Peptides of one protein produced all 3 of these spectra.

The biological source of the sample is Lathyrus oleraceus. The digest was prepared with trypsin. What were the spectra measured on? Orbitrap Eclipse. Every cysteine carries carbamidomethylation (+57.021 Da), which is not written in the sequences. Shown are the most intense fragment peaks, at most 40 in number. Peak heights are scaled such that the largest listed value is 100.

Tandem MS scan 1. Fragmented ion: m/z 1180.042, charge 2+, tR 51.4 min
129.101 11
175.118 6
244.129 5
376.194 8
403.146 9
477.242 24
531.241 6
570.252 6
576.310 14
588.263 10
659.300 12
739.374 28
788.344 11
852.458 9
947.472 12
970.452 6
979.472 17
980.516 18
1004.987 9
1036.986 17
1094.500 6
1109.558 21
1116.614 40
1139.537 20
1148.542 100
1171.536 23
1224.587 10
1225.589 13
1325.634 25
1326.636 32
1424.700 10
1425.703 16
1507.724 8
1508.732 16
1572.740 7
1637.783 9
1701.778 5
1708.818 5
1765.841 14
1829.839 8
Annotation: 175.118 y1 | 376.194 y3 | 477.242 y4 | 576.310 y5 | 739.374 y6 | 852.458 y7 | 980.516 y9 | 1109.558 y10 | 1224.587 y11 | 1325.634 y12 | 1424.700 y13 | 403.146 b4 | 531.241 b5 | 588.263 b6 | 659.300 b7 | 788.344 b8 | 970.452 y18-NH3++ | 570.252 b6-H2O | 1171.536 precursor-NH3++ | 244.129 int DK | 1225.589 y11 isotope | 1326.636 y12 isotope | 1425.703 y13 isotope
First choice: ATDDKGAEM[Oxidation]VTDEGAIYVTSNR, 0.99

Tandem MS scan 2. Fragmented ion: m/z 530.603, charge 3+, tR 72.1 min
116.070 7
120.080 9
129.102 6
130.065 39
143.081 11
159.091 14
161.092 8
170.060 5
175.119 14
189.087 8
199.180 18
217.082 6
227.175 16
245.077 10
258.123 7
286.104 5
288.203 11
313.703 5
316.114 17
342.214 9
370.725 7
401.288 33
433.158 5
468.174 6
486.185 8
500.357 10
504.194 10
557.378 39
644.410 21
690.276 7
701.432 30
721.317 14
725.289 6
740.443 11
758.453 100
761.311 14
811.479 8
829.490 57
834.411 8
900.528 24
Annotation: 175.119 y1 | 288.203 y2 | 401.288 y3 | 500.357 y4 | 557.378 y5 | 644.410 y6 | 701.432 y7 | 758.453 y8 | 829.490 y9 | 900.528 y10 | 189.087 b2 | 433.158 b4 | 504.194 b5 | 690.276 b6 | 761.311 b7 | 313.703 y6-H2O++ | 342.214 y7-H2O++ | 740.443 y8-H2O | 370.725 y8-H2O++ | 811.479 y9-H2O | 286.104 b3-H2O | 486.185 b5-H2O | 161.092 a2 | 143.081 int AA | 199.180 int LL-CO | 217.082 int TD | 227.175 int LL | 245.077 int DE | 258.123 int AW | 316.114 int DEA | 159.091 Imm-W
First choice: STDEAWAAGGSGVLLR, 0.99

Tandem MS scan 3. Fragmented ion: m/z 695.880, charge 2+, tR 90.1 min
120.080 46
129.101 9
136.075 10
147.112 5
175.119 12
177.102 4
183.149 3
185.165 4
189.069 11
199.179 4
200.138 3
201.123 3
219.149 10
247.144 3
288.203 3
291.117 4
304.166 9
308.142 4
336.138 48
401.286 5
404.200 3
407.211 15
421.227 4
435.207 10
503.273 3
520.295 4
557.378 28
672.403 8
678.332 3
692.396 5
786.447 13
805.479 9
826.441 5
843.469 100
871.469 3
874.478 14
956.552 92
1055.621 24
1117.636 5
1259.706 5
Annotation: 175.119 y1 | 288.203 y2 | 401.286 y3 | 557.378 y5 | 672.403 y6 | 786.447 y7 | 843.469 y8 | 956.552 y9 | 1055.621 y10 | 1259.706 y12 | 189.069 b2 | 336.138 b3 | 435.207 b4 | 826.441 y8-NH3 | 308.142 a3 | 407.211 a4 | 219.149 int FV-CO | 247.144 int FV | 304.166 int GFV | 120.080 Imm-F
First choice: MGFVLGNDGVLLR, 0.99

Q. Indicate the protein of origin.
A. Photosynthesis system II assembly factor Ycf48/Hcf136-like domain-containing protein (KIW84_074030, A0A9D4ZY36, Pisum sativum).

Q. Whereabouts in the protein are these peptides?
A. ATDDKGAEMVTDEGAIYVTSNR (185-206), STDEAWAAGGSGVLLR (333-348), MGFVLGNDGVLLR (379-391).

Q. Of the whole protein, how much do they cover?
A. That is 51 of 394 residues, so 13%.